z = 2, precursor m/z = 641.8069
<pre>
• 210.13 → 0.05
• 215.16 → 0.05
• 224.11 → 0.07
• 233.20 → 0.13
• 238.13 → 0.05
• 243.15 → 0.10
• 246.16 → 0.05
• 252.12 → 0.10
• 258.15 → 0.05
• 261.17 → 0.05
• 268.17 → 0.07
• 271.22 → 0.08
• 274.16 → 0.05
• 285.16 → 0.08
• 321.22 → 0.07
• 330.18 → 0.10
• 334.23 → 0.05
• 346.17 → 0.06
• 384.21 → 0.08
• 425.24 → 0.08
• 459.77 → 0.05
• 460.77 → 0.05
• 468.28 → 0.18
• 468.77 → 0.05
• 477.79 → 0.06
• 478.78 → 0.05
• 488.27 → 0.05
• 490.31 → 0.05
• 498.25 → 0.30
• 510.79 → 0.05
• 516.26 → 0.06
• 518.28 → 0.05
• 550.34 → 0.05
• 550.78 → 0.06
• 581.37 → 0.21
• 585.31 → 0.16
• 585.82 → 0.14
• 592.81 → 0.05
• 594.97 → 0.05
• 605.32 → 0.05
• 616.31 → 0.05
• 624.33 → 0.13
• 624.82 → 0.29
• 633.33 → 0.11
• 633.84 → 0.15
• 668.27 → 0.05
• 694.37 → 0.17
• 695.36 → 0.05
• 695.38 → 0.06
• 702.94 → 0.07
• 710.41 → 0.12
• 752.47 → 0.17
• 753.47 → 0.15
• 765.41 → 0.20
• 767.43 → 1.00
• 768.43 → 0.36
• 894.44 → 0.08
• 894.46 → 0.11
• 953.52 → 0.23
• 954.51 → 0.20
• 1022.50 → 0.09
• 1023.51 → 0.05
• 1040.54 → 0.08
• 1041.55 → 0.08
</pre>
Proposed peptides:
1. GNASWGELFSSK - 0.99
Modified residues: none; Error: +0.2 ppm; Share of listed intensity explained: 43%; Measured neutral mass: 1281.599 Da
Peaks accounted for: 767.43 -> y7 | 768.43 -> y7+i | 498.25 -> b5-H2O | 953.52 -> y8 | 581.37 -> y5 | 468.28 -> y4 | 710.41 -> y6 | 243.15 -> b3 | 330.18 -> b4 | 1022.50 -> y9-H2O | 1040.54 -> y9 | 384.21 -> y7²⁺ | 321.22 -> y3 | 516.26 -> b5 | 215.16 -> a3 | 488.27 -> a5

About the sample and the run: Source species: Saccharomyces cerevisiae. Experimental condition: strain: BY4741; material: isolated vacuoles; genotype: wild type; time: stationary phase. Enzyme used for proteolysis: trypsin. Low-resolution MS/MS; allow 0.5 m/z on fragment masses.